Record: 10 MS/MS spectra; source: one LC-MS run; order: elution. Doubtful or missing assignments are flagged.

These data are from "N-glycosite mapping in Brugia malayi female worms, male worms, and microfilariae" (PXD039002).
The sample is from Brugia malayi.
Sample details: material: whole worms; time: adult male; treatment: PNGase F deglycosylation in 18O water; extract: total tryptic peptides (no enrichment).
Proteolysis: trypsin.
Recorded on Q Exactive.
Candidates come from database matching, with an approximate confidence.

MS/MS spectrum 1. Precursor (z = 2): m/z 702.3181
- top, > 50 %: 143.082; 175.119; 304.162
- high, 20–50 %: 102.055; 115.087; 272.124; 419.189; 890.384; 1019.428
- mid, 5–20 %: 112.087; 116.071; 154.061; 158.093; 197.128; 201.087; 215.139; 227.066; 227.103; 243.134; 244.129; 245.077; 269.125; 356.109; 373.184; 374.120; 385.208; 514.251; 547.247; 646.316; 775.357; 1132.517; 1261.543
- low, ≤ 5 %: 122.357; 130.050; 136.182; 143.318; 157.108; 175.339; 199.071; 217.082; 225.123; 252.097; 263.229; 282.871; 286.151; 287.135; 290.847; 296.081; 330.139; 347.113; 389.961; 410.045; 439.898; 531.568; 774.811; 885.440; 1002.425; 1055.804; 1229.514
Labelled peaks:
mz,ion
102.055,imm(E)
112.087,imm(R-17)
115.087,a2
143.082,b2
157.108,y1-18
158.093,y1-17
175.119,y1
201.087,int. AE
215.139,int. EL-28
217.082,int. ED-28
225.123,int. EL-18
227.066,int. ED-18
243.134,int. EL
244.129,a3
245.077,int. ED
272.124,b3
286.151,y2-18
287.135,y2-17
304.162,y2
356.109,int. EDE-18
374.120,int. EDE
385.208,b4
419.189,y3
514.251,b5
547.247,y4
646.316,y5
775.357,y6
890.384,y7
1019.428,y8
1132.517,y9
1229.514,b11
Ranked matches:
* AAELEDEVQN[+0.9840]ER (near certain)
Molecular formula: C56H90N16O26; Calculated monoisotopic mass: 1402.6212 Da; Cleavages seen: 10 of 11

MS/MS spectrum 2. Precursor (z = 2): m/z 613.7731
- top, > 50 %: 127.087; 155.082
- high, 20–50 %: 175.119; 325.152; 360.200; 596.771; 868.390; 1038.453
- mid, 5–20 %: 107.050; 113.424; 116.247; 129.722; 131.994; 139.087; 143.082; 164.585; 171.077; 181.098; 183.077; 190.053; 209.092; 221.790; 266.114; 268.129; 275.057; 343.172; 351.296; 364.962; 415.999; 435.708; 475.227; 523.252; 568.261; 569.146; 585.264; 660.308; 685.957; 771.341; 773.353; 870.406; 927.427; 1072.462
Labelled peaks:
mz,ion
143.082,a2
171.077,b2
175.119,y1
266.114,b3-18
343.172,y3-17
360.200,y3
475.227,y4
585.264,y11^2
660.308,y6
773.353,y7
868.390,y8-18
1038.453,y10-18
Ranked matches:
* GP[+15.9949]P[+15.9949]GP[+15.9949]P[+15.9949]GQDGQR (toss-up)

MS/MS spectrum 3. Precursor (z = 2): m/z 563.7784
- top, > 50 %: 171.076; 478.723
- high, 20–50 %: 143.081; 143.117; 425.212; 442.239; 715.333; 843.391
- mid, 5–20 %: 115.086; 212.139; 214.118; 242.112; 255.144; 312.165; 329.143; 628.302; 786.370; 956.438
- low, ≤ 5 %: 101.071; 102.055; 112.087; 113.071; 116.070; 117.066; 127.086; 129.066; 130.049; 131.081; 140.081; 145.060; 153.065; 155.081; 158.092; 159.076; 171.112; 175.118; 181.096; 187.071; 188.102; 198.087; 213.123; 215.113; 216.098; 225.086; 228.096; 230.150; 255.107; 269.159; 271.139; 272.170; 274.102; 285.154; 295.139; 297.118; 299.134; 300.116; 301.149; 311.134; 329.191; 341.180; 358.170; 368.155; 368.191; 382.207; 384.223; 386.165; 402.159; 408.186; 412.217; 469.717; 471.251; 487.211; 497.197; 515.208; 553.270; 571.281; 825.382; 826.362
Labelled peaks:
mz,ion
101.071,int. GA-28
102.055,imm(E)
112.087,imm(R-17)
117.066,int. SG-28
127.086,int. GP-28
129.066,int. GA
131.081,int. AS-28
143.081,int. P[+15.9949]G-28
143.117,a2
145.060,int. SG
155.081,int. GP
158.092,y1-17
159.076,int. AS
171.076,int. P[+15.9949]G
171.112,b2
175.118,y1
187.071,int. GE
198.087,int. GAS-18
216.098,int. GAS
242.112,int. P[+15.9949]GA
255.144,y2-17
272.170,y2
274.102,int. SGE
300.116,int. GEP[+15.9949]
312.165,y3-17
329.143,int. P[+15.9949]GAS
329.191,y3
341.180,b4
358.170,y7^2
384.223,a5
386.165,int. P[+15.9949]GASG
412.217,b5
425.212,y4-17
442.239,y4
469.717,y10-18^2
478.723,y10^2
515.208,int. P[+15.9949]GASGE
553.270,y5-18
571.281,y5
628.302,y6
715.333,y7
786.370,y8
825.382,y9-18
826.362,y9-17
843.391,y9
956.438,y10
Ranked matches:
* GLP[+15.9949]GASGEP[+15.9949]GPR (very likely)
Molecular formula: C46H75N15O18; Calculated monoisotopic mass: 1125.5415 Da; Cleavages seen: 10 of 11

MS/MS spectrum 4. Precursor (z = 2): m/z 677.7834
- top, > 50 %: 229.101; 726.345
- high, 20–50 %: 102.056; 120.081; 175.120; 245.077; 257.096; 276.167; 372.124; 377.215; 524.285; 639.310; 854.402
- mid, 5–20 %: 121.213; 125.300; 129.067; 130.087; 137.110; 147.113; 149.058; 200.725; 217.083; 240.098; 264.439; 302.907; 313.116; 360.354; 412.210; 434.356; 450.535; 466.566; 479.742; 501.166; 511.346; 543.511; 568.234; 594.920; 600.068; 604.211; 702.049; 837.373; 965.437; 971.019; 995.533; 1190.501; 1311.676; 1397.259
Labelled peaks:
mz,ion
102.056,imm(E)
120.081,imm(F)
175.120,y1
217.083,int. DE-28
229.101,a2
245.077,int. DE
257.096,b2
276.167,y2
372.124,b3
377.215,y3
501.166,b4
524.285,y4
639.310,y5
726.345,y6
837.373,y7-17
854.402,y7
965.437,y8-18
Ranked matches:
* C[+39.9949]LDEQSDFTTR (likely)

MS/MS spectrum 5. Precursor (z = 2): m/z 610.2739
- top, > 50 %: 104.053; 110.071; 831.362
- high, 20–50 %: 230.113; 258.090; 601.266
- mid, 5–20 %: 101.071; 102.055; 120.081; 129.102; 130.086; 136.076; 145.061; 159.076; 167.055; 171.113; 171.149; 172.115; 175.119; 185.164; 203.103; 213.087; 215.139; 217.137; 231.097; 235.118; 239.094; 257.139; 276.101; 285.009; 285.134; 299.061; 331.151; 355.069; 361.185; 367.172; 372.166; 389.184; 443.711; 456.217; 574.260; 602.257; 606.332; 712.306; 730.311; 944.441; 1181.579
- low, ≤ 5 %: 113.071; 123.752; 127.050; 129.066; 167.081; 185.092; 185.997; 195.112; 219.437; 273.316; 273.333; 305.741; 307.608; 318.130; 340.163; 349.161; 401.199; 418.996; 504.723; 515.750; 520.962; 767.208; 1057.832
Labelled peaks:
mz,ion
102.055,imm(E)
104.053,imm(M)
110.071,imm(H)
120.081,imm(F)
127.050,b2-18
145.061,b2
203.103,int. TE-28
213.087,y2-17
215.139,int. IT
230.113,y2
231.097,int. TE
235.118,int. HP
257.139,int. FH-28
258.090,b3-18
276.101,b3
285.134,int. FH
318.130,int. TES
349.161,y3-18
367.172,y3
372.166,int. SFH
389.184,b4
601.266,y5
712.306,y6-18
730.311,y6
831.362,y7
944.441,y8
Ranked matches:
* GSMITESFHPN (near certain)
Molecular formula: C52H78N14O18S; Calculated monoisotopic mass: 1218.5339 Da; Cleavages seen: 7 of 10; Peptide ends: one end was not made by the enzyme

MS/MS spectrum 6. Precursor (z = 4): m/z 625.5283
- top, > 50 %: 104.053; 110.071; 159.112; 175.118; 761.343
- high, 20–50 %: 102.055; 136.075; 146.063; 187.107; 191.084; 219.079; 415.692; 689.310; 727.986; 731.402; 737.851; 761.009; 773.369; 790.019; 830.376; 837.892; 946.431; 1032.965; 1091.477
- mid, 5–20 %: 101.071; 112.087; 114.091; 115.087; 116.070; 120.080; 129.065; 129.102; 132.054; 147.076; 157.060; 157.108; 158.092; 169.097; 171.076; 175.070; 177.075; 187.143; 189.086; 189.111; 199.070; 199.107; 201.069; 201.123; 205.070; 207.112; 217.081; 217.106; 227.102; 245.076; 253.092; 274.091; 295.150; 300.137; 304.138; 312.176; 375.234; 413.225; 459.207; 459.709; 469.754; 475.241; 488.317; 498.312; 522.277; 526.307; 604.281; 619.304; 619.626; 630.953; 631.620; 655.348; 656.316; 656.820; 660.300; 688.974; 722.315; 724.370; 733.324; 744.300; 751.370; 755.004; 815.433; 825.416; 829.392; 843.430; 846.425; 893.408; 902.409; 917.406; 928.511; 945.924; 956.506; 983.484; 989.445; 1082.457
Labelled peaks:
mz,ion
102.055,imm(E)
104.053,imm(M)
110.071,imm(H)
112.087,imm(R-17)
136.075,imm(Y)
157.108,y1-18
158.092,y1-17
175.118,y1
191.084,a2
201.069,b2-18
219.079,b2
300.137,b3-18
375.234,y3
488.317,y4
619.304,y10-17^2
630.953,y16^3
656.316,y11^2
656.820,y11^2 iso1
688.974,y18^3
689.310,y18^3 iso1
731.402,y6
737.851,y12^2
773.369,y13^2
829.392,y7-17
837.892,y14^2
846.425,y7
893.408,y15-18^2
902.409,y15^2
945.924,y16^2
946.431,y16^2 iso1
983.484,y8
989.445,y17^2
1032.965,y18^2
Ranked matches:
* MSVN[+0.9840]SSSEEAYGRDHDNELTVR with an M+2 precursor (very likely)
Molecular formula: C100H157N31O42S; Calculated monoisotopic mass: 2496.0823 Da; Cleavages seen: 15 of 21

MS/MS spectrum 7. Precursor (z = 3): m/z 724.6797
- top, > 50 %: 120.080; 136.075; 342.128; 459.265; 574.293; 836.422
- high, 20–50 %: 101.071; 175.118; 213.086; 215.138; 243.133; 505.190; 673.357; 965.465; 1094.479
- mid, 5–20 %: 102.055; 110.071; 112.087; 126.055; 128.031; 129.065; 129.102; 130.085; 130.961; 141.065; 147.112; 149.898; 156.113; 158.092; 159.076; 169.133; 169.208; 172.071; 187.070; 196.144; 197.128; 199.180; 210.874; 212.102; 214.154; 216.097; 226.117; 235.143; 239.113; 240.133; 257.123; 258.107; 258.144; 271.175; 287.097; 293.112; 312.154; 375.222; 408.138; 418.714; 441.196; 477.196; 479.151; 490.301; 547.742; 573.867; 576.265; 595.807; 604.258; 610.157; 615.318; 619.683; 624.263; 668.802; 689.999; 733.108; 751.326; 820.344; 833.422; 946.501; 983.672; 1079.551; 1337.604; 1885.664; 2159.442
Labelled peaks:
mz,ion
101.071,imm(Q)
102.055,imm(E)
112.087,imm(R-17)
120.080,imm(F)
136.075,imm(Y)
158.092,y1-17
169.133,a2
172.071,int. GN
175.118,y1
197.128,b2
213.086,int. PD
215.138,int. LE-28
216.097,int. SQ
243.133,int. LE
257.123,int. QQ
271.175,y2-17
287.097,int. N[+0.9840]GN
293.112,int. EY
312.154,b3
342.128,int. PDE
408.138,int. DEY
418.714,y7^2
441.196,b4
459.265,y4
505.190,int. PDEY
574.293,y5
576.265,a5
604.258,b5
673.357,y6
751.326,b6
820.344,b7-18
836.422,y7
965.465,y8
1094.479,b9
Ranked matches:
* VPDEYFSQQLEYVN[+0.9840]GNLR (near certain)
Molecular formula: C97H142N24O33; Calculated monoisotopic mass: 2171.0171 Da; Cleavages seen: 12 of 17

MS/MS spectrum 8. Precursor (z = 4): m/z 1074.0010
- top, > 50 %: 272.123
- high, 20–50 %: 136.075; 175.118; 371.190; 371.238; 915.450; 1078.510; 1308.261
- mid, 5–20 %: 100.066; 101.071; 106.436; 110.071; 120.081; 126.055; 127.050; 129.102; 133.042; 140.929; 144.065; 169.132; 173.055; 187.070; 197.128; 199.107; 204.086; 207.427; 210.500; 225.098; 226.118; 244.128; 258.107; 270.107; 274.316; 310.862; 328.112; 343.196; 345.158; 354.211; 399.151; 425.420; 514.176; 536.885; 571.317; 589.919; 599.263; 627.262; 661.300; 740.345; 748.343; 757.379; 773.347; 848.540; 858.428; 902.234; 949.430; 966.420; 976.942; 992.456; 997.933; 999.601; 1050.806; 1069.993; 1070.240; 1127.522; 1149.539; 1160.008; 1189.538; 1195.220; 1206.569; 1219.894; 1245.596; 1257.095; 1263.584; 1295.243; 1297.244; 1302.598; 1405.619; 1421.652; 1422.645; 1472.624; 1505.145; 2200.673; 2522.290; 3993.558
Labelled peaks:
mz,ion
101.071,imm(Q)
110.071,imm(H)
133.042,imm(C(cam))
136.075,imm(Y)
169.132,int. VP-28
173.055,b2
175.118,y1
187.070,int. EG
197.128,int. VP
225.098,int. HS
244.128,a3
258.107,int. AGE
272.123,b3
343.196,a4
345.158,int. C[+57.0215]IA
354.211,y3-17
371.190,b4
371.238,y3
571.317,y5
661.300,y12^2
757.379,y7
858.428,y8
915.450,y9
1078.510,y10
1189.538,y11-17
1206.569,y11
1405.619,y13-17
1422.645,y13
Ranked matches:
* GDVVPEGNDLIIHSADHSHAGEYIC[+57.0215]IATN[+0.9840]QYGTGEAEPVR (likely)
* GDVVPEGN[+0.9840]DLIIHSADHSHAGEYIC[+57.0215]IATNQYGTGEAEPVR (long shot)
Positional isomers that this scan does not fully resolve.

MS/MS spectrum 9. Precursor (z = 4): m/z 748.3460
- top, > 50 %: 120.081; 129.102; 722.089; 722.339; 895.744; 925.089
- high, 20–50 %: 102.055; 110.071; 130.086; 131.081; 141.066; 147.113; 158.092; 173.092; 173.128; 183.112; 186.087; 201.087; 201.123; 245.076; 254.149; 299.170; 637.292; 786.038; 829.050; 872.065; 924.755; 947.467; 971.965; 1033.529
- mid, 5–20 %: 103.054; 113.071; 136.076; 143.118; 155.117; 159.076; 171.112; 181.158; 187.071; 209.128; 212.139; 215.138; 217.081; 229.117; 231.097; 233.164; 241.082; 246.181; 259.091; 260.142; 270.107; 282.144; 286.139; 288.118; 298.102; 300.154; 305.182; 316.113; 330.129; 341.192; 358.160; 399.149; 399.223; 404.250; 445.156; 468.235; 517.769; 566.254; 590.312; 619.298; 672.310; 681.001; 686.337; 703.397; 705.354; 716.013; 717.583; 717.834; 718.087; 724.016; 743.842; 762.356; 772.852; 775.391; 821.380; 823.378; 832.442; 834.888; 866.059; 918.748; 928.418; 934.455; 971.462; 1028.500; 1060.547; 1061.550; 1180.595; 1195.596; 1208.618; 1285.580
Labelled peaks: nothing assigned
Ranked matches: no reliable match

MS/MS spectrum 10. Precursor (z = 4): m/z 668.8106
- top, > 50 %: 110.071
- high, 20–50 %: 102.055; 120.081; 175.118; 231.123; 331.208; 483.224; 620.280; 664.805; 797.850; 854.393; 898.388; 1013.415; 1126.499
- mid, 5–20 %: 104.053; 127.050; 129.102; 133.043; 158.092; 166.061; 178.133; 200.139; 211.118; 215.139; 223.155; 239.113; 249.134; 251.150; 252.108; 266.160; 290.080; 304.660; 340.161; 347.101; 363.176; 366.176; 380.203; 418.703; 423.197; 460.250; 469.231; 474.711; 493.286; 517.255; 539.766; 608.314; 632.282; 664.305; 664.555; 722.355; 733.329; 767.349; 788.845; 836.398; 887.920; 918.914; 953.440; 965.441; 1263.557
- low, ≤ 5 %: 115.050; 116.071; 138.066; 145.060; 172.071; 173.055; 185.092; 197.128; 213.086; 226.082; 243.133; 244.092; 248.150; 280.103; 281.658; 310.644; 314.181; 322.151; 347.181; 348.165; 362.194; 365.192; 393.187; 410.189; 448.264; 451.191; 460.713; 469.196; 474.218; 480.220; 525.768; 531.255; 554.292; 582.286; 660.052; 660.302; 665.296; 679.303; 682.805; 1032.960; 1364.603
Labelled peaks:
mz,ion
102.055,imm(E)
104.053,imm(M)
110.071,imm(H)
115.050,int. GG
120.081,imm(F)
133.043,imm(C(cam))
145.060,int. N[+0.9840]G-28
158.092,y1-17
172.071,int. GN
173.055,int. N[+0.9840]G
175.118,y1
211.118,int. TH-28
215.139,int. EL-28
223.155,int. HI-28
226.082,int. NE-18
239.113,int. TH
243.133,int. EL
244.092,int. NE
248.150,b2-18
249.134,b2-17
251.150,int. HI
252.108,int. HN
266.160,b2
290.080,int. C[+57.0215]E
304.660,b5^2
310.644,y5^2
314.181,y3-17
322.151,int. TTH-18
331.208,y3
340.161,int. TTH
347.101,int. C[+57.0215]EG
362.194,b3-18
363.176,b3-17
365.192,int. HNL
366.176,int. HID
380.203,b3
410.189,b8-17^2
418.703,b8^2
460.250,y4
474.218,b9-18^2
474.711,b9-17^2
480.220,int. HNLN[+0.9840]
483.224,b9^2
493.286,b4
531.255,b10-17^2
539.766,b10^2
608.314,b5
620.280,y5
632.282,y10^2
664.305,precursor-18^4
664.555,precursor-17^4
664.805,precursor-17^4 iso1
682.805,y11^2
722.355,b7
733.329,y12^2
767.349,y6
788.845,y13-18^2
797.850,y13^2
836.398,b8
854.393,y14^2
887.920,b16^2
898.388,y7
918.914,y15^2
953.440,b17^2
965.441,b9
1013.415,y8
1032.960,y18^2
1126.499,y9
1263.557,y10
1364.603,y11
Ranked matches:
* KHNLN[+0.9840]GGNELETTHIDMFC[+57.0215]EGVR (near certain)
Molecular formula: C111H174N34O39S2; Calculated monoisotopic mass: 2671.2119 Da; Cleavages seen: 19 of 22